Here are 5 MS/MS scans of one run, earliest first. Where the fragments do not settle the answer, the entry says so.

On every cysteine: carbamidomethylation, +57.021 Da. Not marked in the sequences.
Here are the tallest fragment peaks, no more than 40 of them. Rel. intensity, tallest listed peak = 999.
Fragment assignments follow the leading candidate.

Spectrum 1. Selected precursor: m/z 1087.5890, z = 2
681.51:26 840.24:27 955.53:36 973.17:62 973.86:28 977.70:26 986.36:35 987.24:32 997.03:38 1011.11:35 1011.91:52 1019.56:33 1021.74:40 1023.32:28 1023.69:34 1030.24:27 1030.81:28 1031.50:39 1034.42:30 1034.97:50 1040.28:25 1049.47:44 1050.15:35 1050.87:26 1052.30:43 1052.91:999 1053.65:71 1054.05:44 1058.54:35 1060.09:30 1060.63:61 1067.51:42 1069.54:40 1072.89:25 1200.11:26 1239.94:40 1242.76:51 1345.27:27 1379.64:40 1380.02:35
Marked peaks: 1242.76 (y11)
Possible sequences:
1) ILEINPDHPIIKDLNAACK, probability 60%
2) another sequence or form, probability 40%

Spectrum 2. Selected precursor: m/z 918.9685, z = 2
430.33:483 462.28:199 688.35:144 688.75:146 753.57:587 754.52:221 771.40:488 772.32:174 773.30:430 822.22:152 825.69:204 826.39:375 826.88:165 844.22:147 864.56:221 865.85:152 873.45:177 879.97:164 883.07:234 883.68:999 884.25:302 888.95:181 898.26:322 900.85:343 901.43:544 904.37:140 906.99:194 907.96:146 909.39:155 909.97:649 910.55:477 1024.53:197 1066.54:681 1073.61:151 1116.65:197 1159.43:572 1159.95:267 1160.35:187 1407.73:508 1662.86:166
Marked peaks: 1066.54 (b9) | 909.97 (precursor-H2O++) | 1407.73 (b12) | 771.40 (y6) | 430.33 (y3) | 826.39 (y13++) | 864.56 (b7) | 462.28 (b4) | 1116.65 (y9-NH3) | 772.32 (y6 isotope) | 1662.86 (b14) | 688.75 (y11++)
Possible sequences:
1) GKFEELCSDLLDRVR, probability 90%
Modified residues: only the fixed ones

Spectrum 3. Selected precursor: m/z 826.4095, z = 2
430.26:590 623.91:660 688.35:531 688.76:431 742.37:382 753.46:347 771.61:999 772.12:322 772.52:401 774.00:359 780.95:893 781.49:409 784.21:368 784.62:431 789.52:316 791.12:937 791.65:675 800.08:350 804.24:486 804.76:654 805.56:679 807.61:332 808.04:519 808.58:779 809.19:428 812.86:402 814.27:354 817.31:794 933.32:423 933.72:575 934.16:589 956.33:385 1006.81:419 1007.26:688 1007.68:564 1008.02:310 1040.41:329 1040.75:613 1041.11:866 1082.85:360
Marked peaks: 771.61 (y6) | 817.31 (precursor-H2O++) | 623.91 (y10++) | 430.26 (y3) | 688.35 (y11++)
Possible sequences:
1) FEELCSDLLDRVR, probability 90%
Modified residues: only the fixed ones

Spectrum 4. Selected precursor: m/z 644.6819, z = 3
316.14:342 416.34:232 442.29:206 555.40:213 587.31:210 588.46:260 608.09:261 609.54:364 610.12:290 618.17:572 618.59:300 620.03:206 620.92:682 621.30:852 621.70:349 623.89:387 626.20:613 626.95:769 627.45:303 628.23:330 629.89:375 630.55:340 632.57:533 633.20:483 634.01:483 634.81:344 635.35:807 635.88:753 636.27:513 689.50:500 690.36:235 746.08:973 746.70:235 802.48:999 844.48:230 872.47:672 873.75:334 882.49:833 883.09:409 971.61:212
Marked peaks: 802.48 (y14++) | 746.08 (y13++) | 621.30 (y16+++) | 882.49 (y15++) | 689.50 (y12++) | 555.40 (b5) | 442.29 (b4)
Possible sequences:
1) APCIIFIDEIDAIGTKR, probability 90%
Modified residues: only the fixed ones

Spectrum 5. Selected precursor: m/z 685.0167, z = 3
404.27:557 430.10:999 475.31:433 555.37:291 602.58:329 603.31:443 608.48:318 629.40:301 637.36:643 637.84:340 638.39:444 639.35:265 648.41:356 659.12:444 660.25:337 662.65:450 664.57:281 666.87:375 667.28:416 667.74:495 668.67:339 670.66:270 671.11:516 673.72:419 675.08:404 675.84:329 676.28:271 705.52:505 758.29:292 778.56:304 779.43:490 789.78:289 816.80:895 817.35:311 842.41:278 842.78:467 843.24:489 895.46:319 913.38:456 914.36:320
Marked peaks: 404.27 (y4) | 705.52 (y7) | 475.31 (y5 or b5) | 675.08 (b13++) | 648.41 (y12++) | 789.78 (y15++ or b15++)
Possible sequences:
1) AAGFQALVQFTDVETASAAR, probability 90%
Modified residues: none

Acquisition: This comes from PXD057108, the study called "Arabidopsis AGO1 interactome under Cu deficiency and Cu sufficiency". Sample species: Arabidopsis thaliana. Experimental condition: strain: Col-0; material: seedlings; time: 12 days growth; extract: Strep-Tactin affinity purification of TST-AGO1 complexes. Protease used: trypsin. The mass spectrometer used was Orbitrap Fusion, with CID as the fragmentation method. Low-resolution MS/MS; allow 0.5 m/z on fragment masses.